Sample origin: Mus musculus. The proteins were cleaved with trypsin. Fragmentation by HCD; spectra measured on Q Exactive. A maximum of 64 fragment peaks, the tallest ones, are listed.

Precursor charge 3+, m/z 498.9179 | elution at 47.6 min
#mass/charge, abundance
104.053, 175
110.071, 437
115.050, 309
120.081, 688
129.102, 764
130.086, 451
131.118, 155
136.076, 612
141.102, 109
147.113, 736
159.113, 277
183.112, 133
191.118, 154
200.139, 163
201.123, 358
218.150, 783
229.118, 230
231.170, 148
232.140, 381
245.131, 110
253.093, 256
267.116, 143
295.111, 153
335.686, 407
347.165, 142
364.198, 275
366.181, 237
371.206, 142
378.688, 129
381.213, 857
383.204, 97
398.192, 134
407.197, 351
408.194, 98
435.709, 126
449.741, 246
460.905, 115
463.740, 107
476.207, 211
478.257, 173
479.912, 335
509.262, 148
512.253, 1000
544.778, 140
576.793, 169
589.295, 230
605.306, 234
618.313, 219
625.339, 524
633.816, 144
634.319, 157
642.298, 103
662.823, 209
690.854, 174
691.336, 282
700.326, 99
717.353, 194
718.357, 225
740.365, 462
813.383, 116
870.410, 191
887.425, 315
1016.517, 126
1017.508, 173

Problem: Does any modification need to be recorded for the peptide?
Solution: Yes, this peptide carries a diglycine remnant of ubiquitin on K4.

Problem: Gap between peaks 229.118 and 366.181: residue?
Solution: A difference of 137.063 is observed; it matches histidine (H), residue mass 137.059.

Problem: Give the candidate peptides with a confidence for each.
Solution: LDHK(gg)FDLMYAK (confidence 99%)

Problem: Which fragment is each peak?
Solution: 147.11 is y1 +K, 218.15 is y2 +A, 381.21 is y3 +Y, 512.25 is y4 +M, 625.34 is y5 +L, 740.37 is y6 +D, 887.43 is y7 +F, 633.82 is y9^2 +HK(gg), 691.34 is y10^2 +D, 229.12 is b2 +LD, 366.18 is b3 +H, 870.41 is b6 +K(gg)FD, 435.71 is b6^2, 129.10 is y1-H2O, 130.09 is y1-NH3, 200.14 is y2-H2O, 201.12 is a2, 245.13 is int LM, 253.09 is int DH, 267.12 is int MY-CO, 295.11 is int MY, 408.19 is int LMY, 642.30 is int DHK(gg)F, 104.05 is immonium M, 110.07 is immonium H, 120.08 is immonium F, 136.08 is immonium Y, 634.32 is y9^2 M+1

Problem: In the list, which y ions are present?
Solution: y1, y2, y3, y4, y5, y6, y7, y9 and y10.

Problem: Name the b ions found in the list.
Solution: b2, b3 and b6.

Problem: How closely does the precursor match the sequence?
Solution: Theory gives m/z 498.9185; the error is then -1.2 ppm.

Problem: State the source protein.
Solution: Tubulin alpha chain-like 3 (Tubal3, Q3UX10), residues 398 to 408; the same sequence is also encoded elsewhere (other genes: 7).